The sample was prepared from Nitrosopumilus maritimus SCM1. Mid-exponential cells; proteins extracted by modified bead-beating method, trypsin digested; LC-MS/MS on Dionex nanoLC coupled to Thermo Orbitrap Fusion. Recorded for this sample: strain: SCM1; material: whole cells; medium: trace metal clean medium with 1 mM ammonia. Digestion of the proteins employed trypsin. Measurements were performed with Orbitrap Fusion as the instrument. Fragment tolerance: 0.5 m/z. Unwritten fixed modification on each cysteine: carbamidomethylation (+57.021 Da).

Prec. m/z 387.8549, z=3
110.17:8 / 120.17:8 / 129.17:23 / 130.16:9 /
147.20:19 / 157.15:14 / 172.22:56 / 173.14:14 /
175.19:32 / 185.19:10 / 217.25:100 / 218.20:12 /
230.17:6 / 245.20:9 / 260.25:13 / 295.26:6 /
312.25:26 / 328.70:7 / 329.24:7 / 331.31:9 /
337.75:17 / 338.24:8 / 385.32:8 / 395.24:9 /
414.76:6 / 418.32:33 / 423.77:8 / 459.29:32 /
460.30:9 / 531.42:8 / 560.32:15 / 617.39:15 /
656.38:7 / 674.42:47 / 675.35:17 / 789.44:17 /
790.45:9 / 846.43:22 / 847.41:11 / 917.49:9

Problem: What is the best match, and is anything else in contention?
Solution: {"MIAGDGGTFHR": 0.99}

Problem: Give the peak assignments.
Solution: 175.19: y1 +R | 312.25: y2 +H | 459.29: y3 +F | 230.17: y3^2+ | 560.32: y4 +T | 617.39: y5 +G | 674.42: y6 +G | 337.75: y6^2+ | 789.44: y7 +D | 395.24: y7^2+ | 846.43: y8 +G | 423.77: y8^2+ | 917.49: y9 +A | 245.20: b2 +MI | 295.26: y2-NH3 | 656.38: y6-H2O | 328.70: y6-H2O^2+ | 414.76: y8-H2O^2+ | 217.25: a2 | 110.17: immonium H | 120.17: immonium F | 460.30: y3 13C | 675.35: y6 13C | 790.45: y7 13C | 847.41: y8 13C

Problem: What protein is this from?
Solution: DNA-directed RNA polymerase subunit Rpo7 (rpo7, A9A1F2), residues 59 to 69.

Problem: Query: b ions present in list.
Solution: b2.